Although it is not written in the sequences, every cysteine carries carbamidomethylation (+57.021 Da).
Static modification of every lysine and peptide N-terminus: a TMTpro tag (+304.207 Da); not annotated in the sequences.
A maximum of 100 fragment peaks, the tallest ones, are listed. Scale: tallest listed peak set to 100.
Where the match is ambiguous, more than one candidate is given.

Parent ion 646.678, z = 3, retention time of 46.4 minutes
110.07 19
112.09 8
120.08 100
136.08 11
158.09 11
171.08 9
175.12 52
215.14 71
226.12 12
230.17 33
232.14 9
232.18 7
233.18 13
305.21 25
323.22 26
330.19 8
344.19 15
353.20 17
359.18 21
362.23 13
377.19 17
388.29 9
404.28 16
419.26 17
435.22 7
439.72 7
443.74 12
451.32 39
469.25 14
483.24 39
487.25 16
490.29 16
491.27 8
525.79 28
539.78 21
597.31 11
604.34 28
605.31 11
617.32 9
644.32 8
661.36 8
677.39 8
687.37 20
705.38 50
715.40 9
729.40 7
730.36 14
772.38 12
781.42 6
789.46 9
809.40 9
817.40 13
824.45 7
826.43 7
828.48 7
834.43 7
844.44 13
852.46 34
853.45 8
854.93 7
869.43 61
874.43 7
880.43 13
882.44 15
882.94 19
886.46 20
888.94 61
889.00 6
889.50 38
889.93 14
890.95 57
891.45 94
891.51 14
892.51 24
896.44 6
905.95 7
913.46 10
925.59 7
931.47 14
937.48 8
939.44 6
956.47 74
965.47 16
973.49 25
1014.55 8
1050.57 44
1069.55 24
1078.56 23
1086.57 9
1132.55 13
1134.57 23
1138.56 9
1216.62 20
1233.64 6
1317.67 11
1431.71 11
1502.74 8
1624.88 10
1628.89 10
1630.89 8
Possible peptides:
1. NANTFISPQQRW(+15.99)R | 0.90
Modified residues: oxidation on W12
Elemental formula: C79[13C]7H133N25[15N]2O24
Calculated mass: 1937.0192 Da
Matched intensity: 40%
Backbone bonds with an ion: 10 of 12
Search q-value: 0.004
Residues the ladder does not order: P8-Q9, Q10-R11
Peak labels: imm R-17 112.09; imm F 120.08; y1-17 158.09; y1 175.12; tag ion 305.21; y2-18 359.18; y2 377.19; b1 419.26; y6-17^2 435.22; y6^2 443.74; y7^2 487.25; b2 490.29; b3 604.34; y9^2 617.32; y4-17 644.32; y4 661.36; a4 677.39; b4-18 687.37; b4 705.38; y5-17 772.38; b11^2 781.42; a5 824.45; b5-18 834.43; b5 852.46; y6-17 869.43; y6 886.46; y7-17 956.47; y7 973.49; y8-17 1069.55; y8 1086.57; y9-17 1216.62; y9 1233.64; y10-17 1317.67; y11-17 1431.71; y12-17 1502.74

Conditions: Species: Homo sapiens. Digestion of the proteins employed trypsin. Acquired on Orbitrap Exploris 480 with HCD.